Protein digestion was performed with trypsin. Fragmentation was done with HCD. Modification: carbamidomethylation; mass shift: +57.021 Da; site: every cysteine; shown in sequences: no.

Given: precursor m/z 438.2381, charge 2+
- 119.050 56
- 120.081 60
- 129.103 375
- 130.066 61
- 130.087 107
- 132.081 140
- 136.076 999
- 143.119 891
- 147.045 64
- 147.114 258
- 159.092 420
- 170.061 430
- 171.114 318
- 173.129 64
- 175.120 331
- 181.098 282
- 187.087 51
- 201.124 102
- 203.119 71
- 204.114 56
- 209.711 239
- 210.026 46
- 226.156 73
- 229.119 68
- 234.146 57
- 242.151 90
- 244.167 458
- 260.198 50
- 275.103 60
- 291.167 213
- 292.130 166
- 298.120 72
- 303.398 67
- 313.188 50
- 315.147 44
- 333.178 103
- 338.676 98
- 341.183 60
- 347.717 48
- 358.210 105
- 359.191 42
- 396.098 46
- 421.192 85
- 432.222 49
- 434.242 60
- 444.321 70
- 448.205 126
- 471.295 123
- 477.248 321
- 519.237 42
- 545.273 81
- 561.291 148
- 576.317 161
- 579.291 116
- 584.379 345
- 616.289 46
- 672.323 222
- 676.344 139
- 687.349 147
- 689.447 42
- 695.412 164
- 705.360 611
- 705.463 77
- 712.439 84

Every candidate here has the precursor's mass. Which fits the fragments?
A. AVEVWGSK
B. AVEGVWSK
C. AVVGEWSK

A = AVEVWGSK. Ion types: b and y; matched: 7 for A, 5 for B and 4 for C.

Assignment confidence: very high, 99%
Peaks accounted for:
147.114: y1
234.146: y2
291.167: y3
477.248: y4
576.317: y5
705.360: y6
171.114: b2
129.103: y1-H2O
130.087: y1-NH3
687.349: y6-H2O
143.119: a2
159.092: imm. W
Probable second peptide in the scan: YQILNPK [z=2] - y2 244.167, b2 292.130, y3 358.210, y4 471.295, y5 584.379, y6 712.439